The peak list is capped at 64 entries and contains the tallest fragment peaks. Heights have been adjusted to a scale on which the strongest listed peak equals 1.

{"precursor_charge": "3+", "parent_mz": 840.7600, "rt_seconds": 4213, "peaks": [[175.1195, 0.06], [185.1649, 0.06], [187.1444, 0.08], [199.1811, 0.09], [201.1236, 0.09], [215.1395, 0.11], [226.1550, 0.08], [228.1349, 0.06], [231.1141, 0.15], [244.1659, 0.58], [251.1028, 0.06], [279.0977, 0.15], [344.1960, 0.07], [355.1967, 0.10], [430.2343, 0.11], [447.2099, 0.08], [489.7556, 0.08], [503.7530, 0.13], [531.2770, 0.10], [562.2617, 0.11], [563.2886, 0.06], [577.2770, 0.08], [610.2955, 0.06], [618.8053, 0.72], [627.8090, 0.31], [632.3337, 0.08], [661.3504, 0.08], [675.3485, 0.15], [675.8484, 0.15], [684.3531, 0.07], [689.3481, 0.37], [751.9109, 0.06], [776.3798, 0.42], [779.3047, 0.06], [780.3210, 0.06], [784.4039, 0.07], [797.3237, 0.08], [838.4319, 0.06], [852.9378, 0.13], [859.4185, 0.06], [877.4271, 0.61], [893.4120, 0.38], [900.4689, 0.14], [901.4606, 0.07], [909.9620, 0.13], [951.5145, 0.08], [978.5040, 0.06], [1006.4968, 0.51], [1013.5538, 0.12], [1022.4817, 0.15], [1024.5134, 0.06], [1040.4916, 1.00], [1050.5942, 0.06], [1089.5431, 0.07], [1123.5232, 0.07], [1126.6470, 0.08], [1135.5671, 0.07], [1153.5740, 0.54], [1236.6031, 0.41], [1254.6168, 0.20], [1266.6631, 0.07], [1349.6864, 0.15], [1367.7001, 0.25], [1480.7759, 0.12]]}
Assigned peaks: 187.1444 internal-TL-CO | 215.1395 internal-TL | 226.1550 y2-H2O | 228.1349 internal-NL | 244.1659 y2 | 355.1967 y3-H2O | 430.2343 y4 | 447.2099 b8^2+ | 503.7530 b9^2+ | 531.2770 y5 | 618.8053 b11-H2O^2+ | 627.8090 b11^2+ | 675.3485 b12-H2O^2+ | 675.8484 b12-H2O^2+ 13C | 684.3531 b12^2+ | 689.3481 y7 | 776.3798 y8 | 859.4185 y9-H2O | 877.4271 y9 | 893.4120 b8 | 978.5040 a9 | 1006.4968 b9 | 1022.4817 y10-H2O | 1040.4916 y10 | 1153.5740 b10 | 1236.6031 b11-H2O | 1254.6168 b11 | 1266.6631 y12 | 1349.6864 b12-H2O | 1367.7001 b12 | 1480.7759 b13
Possible identities: {"IANHNLDDLFTLIYTSGTTGEPK": "confident, 99%"}
Mods: none | Molecular formula: C112H174N28O38 | Calculated monoisotopic mass: 2519.2544 Da | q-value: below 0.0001 | Protein: AMP-binding protein (GPY51_07305, A0A6L9JPM4) | Residues: 174-196 | Protein's organism: Photorhabdus laumondii | Precursor neutral mass: 2519.258 Da | Order not fixed by the main ion series: I1-D8, G17-T18, G20-E21, P22-K23

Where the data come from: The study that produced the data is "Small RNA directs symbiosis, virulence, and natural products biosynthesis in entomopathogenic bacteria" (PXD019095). The analysed material came from Photorhabdus laumondii. Cell pellets lysed in deoxycholate buffer, reduced with TCEP, alkylated with chloroacetamide, trypsin digested, desalted on C18 spin columns; nanoLC C18 30 min gradient on Q Exactive Plus, label-free quantification. Protease used: trypsin.